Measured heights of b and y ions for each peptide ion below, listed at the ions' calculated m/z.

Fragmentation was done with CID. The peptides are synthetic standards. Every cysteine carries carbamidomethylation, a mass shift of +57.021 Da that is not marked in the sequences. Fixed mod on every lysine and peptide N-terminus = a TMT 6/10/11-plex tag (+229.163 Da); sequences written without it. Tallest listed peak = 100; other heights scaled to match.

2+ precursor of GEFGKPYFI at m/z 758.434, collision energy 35
279.1703 ... 2 y2
287.1917 ... 3 b1
416.2343 ... 16 b2
489.2946 ... 42 b5++
537.8210 ... 4 b6++
539.2864 ... 6 y4
563.3027 ... 8 b3
619.3527 ... 63 b7++
620.3242 ... 7 b4
692.8869 ... 100 b8++
896.5443 ... 4 y5
953.5658 ... 10 y6
977.5820 ... 23 b5
1100.6342 ... 16 y7
1229.6768 ... 4 y8

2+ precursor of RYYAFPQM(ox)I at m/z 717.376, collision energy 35
279.1373 ... 8 y2
386.2713 ... 4 b1
392.2212 ... 1 b4++
407.1959 ... 1 y3
465.7554 ... 5 b5++
504.2487 ... 40 y4
514.2818 ... 7 b6++
549.3347 ... 3 b2
578.3110 ... 69 b7++
651.3171 ... 57 y5
783.4351 ... 19 b4
885.4175 ... 2 y7
930.5035 ... 100 b5
1027.5563 ... 2 b6
1048.4808 ... 1 y8
1155.6149 ... 16 b7

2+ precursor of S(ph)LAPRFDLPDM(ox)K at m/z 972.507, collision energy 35
376.2757 ... 6 y1
397.1686 ... 3 b1
510.2526 ... 2 b2
523.3112 ... 81 y2
581.2897 ... 24 b3
638.3381 ... 2 y3
653.8416 ... 1 b9++
678.3425 ... 1 b4
682.3657 ... 6 y9++
717.8843 ... 3 y10++
735.3909 ... 27 y4
774.4263 ... 8 y11++
784.8727 ... 32 b11++
834.4436 ... 4 b5
848.4749 ... 100 y5
981.5120 ... 3 b6
1096.5389 ... 47 b7
1110.5703 ... 6 y7
1209.6230 ... 13 b8
1306.6758 ... 1 b9
1363.7241 ... 39 y9
1421.7028 ... 35 b10
1434.7612 ... 8 y10
1547.8453 ... 5 y11
1568.7382 ... 2 b11

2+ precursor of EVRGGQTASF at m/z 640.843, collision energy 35
253.1183 ... 9 y2
359.2128 ... 20 b1
364.7163 ... 3 b5++
412.2065 ... 2 y8++
425.2031 ... 2 y4
428.7455 ... 10 b6++
458.2812 ... 15 b2
461.7407 ... 21 y9++
479.2694 ... 95 b7++
514.7880 ... 33 b8++
553.2617 ... 2 y5
558.3040 ... 100 b9++
614.3823 ... 14 b3
667.3046 ... 2 y7
671.4038 ... 2 b4
728.4252 ... 3 b5
823.4057 ... 4 y8
856.4838 ... 5 b6
922.4741 ... 28 y9
957.5315 ... 3 b7
1028.5686 ... 8 b8
1115.6007 ... 3 b9

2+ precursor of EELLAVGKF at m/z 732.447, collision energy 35
359.2128 ... 22 b1
488.2554 ... 70 b2
523.3442 ... 14 y2
580.3656 ... 100 y3
601.3395 ... 69 b3
649.9078 ... 84 b8++
679.4340 ... 62 y4
714.4235 ... 80 b4
750.4711 ... 81 y5
785.4606 ... 93 b5
863.5552 ... 62 y6
884.5291 ... 68 b6
941.5505 ... 14 b7
976.6393 ... 45 y7
1105.6819 ... 29 y8